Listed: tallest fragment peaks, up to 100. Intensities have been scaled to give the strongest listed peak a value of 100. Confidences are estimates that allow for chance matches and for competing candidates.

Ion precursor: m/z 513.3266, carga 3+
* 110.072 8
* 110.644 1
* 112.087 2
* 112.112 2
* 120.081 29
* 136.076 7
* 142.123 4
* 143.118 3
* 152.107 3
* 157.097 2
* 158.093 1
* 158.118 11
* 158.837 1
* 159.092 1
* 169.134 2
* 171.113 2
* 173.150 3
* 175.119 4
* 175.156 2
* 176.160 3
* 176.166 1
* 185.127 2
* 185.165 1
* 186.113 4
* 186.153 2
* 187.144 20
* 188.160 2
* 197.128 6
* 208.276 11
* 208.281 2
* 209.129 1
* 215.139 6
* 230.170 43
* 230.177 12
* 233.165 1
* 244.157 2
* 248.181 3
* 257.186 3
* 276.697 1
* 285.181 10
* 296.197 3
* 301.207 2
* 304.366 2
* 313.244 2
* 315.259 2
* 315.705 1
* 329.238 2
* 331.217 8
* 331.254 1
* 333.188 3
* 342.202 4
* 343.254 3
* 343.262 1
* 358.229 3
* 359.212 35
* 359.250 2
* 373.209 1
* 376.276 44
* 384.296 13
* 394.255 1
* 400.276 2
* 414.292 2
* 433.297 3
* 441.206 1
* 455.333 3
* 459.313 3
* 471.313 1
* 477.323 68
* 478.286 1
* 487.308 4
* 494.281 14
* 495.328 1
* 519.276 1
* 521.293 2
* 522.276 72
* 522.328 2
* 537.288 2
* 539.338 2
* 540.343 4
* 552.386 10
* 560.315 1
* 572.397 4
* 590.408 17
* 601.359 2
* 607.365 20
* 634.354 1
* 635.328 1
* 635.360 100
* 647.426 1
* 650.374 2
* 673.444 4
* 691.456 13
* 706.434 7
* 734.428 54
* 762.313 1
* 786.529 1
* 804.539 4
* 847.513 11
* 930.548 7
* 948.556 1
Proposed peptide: [+229.1629]-EYLVLTLTK[+229.1629]
Match probability: 99%
Modified residues: a TMT 6/10/11-plex tag on the N-terminus and a TMT 6/10/11-plex tag on K9 | Elemental formula: C67[13C]8H126N12[15N]2O19 | Monoisotopic mass: 1536.9533 Da | Precursor mass error: +3.0 ppm | Explained intensity: 70% | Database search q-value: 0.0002 | Species: Homo sapiens | Precursor neutral mass: 1536.958 Da
Identified fragments: {"y1": 376.276, "y2": 477.323, "y3": 590.408, "y4": 691.456, "y5": 804.539, "b1": 359.212, "b2": 522.276, "b3": 635.360, "b4": 734.428, "b5": 847.513, "b6": 948.556, "y1-NH3": 359.250, "y2-H2O": 459.313, "y3-H2O": 572.397, "y4-H2O": 673.444, "y5-H2O": 786.529, "b6-H2O": 930.548, "a1": 331.217, "a2": 494.281, "a3": 607.365, "a4": 706.434, "LT-CO internal": 187.144, "LT-H2O internal": 197.128, "LT internal": 215.139, "immonium Y": 136.076, "tag ion": 230.170}

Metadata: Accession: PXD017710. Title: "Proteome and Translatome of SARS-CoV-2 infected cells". Source species: Homo sapiens. The sample: run type: fraction series; material: cells; fraction: 6. The protease here was trypsin. The instrument was Q Exactive HF, and the fragmentation method was HCD.